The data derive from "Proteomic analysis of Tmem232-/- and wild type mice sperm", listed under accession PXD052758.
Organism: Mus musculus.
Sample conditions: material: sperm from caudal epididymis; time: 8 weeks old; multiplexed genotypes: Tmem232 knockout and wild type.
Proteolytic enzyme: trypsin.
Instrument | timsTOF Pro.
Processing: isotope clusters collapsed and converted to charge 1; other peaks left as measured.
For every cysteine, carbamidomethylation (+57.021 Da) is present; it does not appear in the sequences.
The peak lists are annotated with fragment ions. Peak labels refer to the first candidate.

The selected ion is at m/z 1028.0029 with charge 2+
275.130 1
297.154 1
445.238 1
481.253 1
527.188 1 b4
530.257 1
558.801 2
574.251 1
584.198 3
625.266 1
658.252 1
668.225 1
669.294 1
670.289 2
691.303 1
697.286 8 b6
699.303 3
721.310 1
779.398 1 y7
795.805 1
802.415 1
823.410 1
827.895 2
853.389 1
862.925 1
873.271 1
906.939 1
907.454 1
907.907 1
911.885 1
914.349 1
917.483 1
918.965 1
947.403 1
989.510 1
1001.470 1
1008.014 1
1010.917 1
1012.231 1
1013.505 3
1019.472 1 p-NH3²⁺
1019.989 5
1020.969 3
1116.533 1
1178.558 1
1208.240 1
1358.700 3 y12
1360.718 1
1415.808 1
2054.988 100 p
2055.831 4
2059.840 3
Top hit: (pyro)-QYHDGLPHFVVTSISDTR - 0.60
Precursor neutral mass: 2053.991 Da